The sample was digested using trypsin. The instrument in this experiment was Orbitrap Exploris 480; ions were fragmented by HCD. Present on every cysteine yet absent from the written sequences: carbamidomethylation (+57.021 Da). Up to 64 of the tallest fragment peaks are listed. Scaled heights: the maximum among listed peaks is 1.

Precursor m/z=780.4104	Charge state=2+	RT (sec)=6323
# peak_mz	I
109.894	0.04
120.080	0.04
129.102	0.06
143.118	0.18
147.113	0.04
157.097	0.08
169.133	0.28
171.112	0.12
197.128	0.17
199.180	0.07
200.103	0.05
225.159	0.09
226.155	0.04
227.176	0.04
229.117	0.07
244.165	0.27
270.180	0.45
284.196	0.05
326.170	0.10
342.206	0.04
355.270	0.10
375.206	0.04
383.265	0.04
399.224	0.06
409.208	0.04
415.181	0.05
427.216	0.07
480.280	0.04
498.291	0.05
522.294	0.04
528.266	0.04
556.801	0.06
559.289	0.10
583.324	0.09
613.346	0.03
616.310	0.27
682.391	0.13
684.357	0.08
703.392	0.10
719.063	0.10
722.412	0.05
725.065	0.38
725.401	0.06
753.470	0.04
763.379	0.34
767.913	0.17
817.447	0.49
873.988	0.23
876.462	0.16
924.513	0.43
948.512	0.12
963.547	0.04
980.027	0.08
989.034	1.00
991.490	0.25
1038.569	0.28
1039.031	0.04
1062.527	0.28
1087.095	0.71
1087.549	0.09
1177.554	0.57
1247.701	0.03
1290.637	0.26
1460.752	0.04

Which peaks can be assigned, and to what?
y(1) +K 147.11, y(2) +P 244.17, y(3) +M 375.21, y(5) +PS 559.29, y(6) +G 616.31, y(7) +F 763.38, y(8) +I 876.46, y(9) +D 991.49, y(10) +A 1062.53, y(11) +D 1177.55, y(12) +L 1290.64, y(14) +GL 1460.75, b(2) +VG 157.10, b(3) +L 270.18, b(4) +L 383.27, b(5) +D 498.29, b(7) +AD 684.36, y(2)-H2O 226.16, b(5)-H2O 480.28, a(2) 129.10, a(4) 355.27, internal GLL 284.20, internal GLLD 399.22, internal LDAD 415.18, imm F 120.08

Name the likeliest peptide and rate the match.
1. VGLLDADIFGPSMPK [99%]
Probable second peptide in the scan: GAALNAVQIAEYLVK, charge 2, m/z 780.44; its peaks: b(3) 200.10, y(6) 722.41, y(8) 963.55, y(11) 1247.70